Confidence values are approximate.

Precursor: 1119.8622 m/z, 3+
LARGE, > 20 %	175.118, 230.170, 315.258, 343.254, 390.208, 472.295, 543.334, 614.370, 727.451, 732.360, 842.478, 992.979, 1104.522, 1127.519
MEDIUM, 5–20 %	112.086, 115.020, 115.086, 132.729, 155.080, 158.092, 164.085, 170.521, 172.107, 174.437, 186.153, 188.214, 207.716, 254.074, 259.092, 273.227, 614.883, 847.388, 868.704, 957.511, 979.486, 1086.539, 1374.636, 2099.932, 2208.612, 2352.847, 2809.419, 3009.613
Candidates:
#1 (+229.16)-LQ(+0.98)AALDDEEAGGRPAMEPGN(+0.98)GSLDLGGDSAGR | 90%
Formula: C134[13C]4H222N39[15N]O55S
Calculated mass: 3356.5629 Da
Precursor error: +0.5 ppm
Share of listed intensity explained: 76%
Bond coverage: 14 of 31
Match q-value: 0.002
Precursor neutral mass: 3356.565 Da
Order taken from the database: E9-E17, P18-N20, G21-L23, L25-D28, S29-G31
Fragment ions:
imm(R-NH3): 112.086
int PG: 155.080
y1-NH3: 158.092
y1: 175.118
tag ion: 230.170
int EE: 259.092
a1: 315.258
b1: 343.254
y4: 390.208
b2: 472.295
b3: 543.334
b4: 614.370
b5: 727.451
y8: 732.360
b6: 842.478
y9: 847.388
b7: 957.511
b17(2+): 992.979
b8: 1086.539
y12: 1104.522
b20(2+): 1127.519

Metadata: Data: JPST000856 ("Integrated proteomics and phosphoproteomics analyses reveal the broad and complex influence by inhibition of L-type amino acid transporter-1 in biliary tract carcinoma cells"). Sample from Homo sapiens. Experimental condition: strain: HuCCT1; material: biliary tract cancer cells; extract: whole proteome. Proteins were digested with trypsin. Instrument of acquisition: Q Exactive.